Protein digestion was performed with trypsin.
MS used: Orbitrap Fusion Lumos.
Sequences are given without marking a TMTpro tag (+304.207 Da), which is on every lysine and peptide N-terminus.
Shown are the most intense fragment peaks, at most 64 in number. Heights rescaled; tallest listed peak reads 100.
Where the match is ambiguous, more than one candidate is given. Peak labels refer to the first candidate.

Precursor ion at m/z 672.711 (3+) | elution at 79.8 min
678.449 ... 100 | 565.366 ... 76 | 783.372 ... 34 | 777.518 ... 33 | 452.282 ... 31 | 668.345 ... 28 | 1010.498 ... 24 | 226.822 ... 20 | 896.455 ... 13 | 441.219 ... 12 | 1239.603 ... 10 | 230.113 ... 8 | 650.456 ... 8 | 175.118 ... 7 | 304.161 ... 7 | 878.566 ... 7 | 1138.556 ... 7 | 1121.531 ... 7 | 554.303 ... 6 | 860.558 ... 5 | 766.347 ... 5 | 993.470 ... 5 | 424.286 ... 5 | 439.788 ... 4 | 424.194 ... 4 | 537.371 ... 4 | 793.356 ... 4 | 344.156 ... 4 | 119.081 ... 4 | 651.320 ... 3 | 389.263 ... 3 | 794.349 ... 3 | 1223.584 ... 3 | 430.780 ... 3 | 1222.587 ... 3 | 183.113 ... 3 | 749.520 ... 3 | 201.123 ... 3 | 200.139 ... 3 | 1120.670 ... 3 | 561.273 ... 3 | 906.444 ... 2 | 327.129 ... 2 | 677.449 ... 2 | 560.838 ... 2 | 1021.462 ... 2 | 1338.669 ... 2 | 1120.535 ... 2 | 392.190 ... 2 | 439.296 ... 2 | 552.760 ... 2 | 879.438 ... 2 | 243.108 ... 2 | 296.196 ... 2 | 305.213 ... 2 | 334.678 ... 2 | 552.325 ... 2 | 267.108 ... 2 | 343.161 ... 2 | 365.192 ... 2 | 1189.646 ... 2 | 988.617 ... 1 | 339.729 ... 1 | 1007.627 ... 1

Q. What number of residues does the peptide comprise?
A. 14 residues long.

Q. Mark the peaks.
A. 175.118: y1+; 183.113: internal VT-H2O; 201.123: internal VT; 230.113: internal TQ; 243.108: internal QN; 267.108: internal HE; 304.161: y2+; 305.213: cleaved tag; 334.678: y5++; 343.161: internal NID; 344.156: internal TQN; 365.192: internal NLH; 392.190: y6++; 424.194: y3-NH3+; 424.286: a1+; 441.219: y3+; 452.282: b1+; 537.371: a2+; 554.303: y4+; 561.273: y9-NH3++; 565.366: b2+; 650.456: a3+; 651.320: y5-NH3+; 668.345: y5+; 678.449: b3+; 749.520: a4+; 766.347: y6-NH3+; 777.518: b4+; 783.372: y6+; 860.558: b5-H2O+; 878.566: b5+; 896.455: y7+; 988.617: b6-H2O+; 993.470: y8-NH3+; 1010.498: y8+; 1120.670: b7+; 1121.531: y9-NH3+; 1138.556: y9+; 1222.587: y10-NH3+; 1223.584: y10-NH3+ isotope; 1239.603: y10+; 1338.669: y11+

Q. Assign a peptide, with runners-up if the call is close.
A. FLLVTQNIDNLHER
Certainty: firm